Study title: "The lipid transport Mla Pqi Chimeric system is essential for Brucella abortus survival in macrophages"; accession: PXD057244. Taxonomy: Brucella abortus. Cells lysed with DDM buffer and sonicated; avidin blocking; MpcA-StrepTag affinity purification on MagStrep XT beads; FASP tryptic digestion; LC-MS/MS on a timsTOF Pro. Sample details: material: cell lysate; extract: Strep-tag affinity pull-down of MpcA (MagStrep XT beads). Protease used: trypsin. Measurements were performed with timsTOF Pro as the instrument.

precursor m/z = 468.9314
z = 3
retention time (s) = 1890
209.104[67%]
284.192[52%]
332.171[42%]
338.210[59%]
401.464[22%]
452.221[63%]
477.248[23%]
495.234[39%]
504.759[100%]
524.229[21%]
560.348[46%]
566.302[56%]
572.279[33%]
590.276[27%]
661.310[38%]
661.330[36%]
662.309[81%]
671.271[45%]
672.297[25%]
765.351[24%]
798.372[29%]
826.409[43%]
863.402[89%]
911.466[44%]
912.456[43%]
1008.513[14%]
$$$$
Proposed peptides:
1. ALVLPIHAEGAGEK 90%
Modified residues: none | Elemental formula: C63H105N17O19 | Calculated mass: 1403.7773 Da | Bonds covered: 6 of 13 | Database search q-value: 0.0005 | Organism: Brucella abortus | Precursor neutral mass: 1403.772 Da
Matched peaks: 504.76 (y10++) | 284.19 (b3) | 911.47 (y9) | 661.31 (y7) | 572.28 (y6-H2O) | 798.37 (y8) | 590.28 (y6) | 1008.51 (y10)